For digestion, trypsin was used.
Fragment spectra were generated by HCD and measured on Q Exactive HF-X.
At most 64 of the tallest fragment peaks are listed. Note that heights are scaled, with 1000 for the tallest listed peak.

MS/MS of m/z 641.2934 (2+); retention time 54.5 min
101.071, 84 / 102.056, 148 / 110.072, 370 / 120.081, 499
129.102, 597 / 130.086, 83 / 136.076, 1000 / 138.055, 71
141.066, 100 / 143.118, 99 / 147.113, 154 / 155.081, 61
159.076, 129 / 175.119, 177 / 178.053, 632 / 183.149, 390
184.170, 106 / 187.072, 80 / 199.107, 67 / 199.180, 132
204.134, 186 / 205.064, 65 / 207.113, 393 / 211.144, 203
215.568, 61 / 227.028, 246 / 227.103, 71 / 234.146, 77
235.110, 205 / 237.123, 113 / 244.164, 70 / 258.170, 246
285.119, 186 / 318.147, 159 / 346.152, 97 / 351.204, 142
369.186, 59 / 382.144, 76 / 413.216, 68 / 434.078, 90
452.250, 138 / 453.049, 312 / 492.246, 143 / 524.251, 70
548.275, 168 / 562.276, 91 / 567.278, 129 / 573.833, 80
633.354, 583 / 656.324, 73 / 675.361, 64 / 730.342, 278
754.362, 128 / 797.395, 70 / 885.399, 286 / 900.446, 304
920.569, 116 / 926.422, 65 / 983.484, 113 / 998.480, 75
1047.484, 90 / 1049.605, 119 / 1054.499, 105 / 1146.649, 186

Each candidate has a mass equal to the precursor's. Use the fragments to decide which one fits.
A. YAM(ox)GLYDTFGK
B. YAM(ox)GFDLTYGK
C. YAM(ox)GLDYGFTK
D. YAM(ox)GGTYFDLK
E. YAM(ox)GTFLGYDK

The answer is A, YAM(ox)GLYDTFGK.

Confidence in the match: almost certain, 99%
Marked peaks:
- imm(F), 120.081
- y1-H2O, 129.102
- y1-NH3, 130.086
- imm(Y), 136.076
- y1, 147.113
- y2, 204.134
- a2, 207.113
- b2, 235.110
- b3-CH4SO, 318.147
- y3, 351.204
- b3, 382.144
- y7-H2O(2+), 413.216
- y4, 452.250
- y9-CH4SO(2+), 492.246
- y9(2+), 524.251
- y5, 567.278
- y6, 730.342
- y8, 900.446
- y9-CH4SO, 983.484
- y9, 1047.484